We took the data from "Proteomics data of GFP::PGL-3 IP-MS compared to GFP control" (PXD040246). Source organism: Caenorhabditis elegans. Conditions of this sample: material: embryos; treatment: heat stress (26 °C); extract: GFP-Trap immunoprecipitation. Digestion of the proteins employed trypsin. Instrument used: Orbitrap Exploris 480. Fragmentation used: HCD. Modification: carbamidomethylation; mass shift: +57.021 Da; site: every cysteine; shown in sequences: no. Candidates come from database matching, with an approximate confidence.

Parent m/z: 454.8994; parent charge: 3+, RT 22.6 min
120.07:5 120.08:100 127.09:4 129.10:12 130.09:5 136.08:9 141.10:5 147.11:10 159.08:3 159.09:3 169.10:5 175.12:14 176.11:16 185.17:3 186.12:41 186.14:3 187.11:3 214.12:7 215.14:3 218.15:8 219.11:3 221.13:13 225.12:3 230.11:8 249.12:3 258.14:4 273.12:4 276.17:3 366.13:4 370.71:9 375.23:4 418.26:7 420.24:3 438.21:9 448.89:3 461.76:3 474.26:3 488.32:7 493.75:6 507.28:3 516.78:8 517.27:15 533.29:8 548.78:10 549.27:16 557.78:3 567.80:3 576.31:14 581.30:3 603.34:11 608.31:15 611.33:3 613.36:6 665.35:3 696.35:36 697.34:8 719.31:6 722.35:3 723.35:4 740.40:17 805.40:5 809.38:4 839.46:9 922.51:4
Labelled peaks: 175.12 y1 +R | 276.17 y2 +T | 375.23 y3 +V | 488.32 y4 +I | 603.34 y5 +D | 740.40 y6 +H | 370.71 y6^2 | 839.46 y7 +V | 420.24 y7^2 | 493.75 y8^2 +M[Oxidation] | 557.78 y9^2 +Q | 608.31 y10^2 +T | 249.12 b2 +FT | 922.51 y8-CH4SO | 461.76 y8-CH4SO^2 | 548.78 y9-H2O^2 | 549.27 y9-NH3^2 | 576.31 y10-CH4SO^2 | 221.13 a2 | 448.89 precursor-H2O^3 | 230.11 int TQ | 120.08 imm(F)
Match: FTQM[Oxidation]VHDIVTR (very high)
Modifications: oxidation on M4
Formula: C59H95N17O18S
Error: +0.1 ppm
Matched intensity: 48%
Bonds covered: 10 of 10
Protein: Cleavage and polyadenylation specificity factor subunit 3 (cpsf-3, Q95PY8)
Species: Caenorhabditis elegans
Observed mass: 1361.676 Da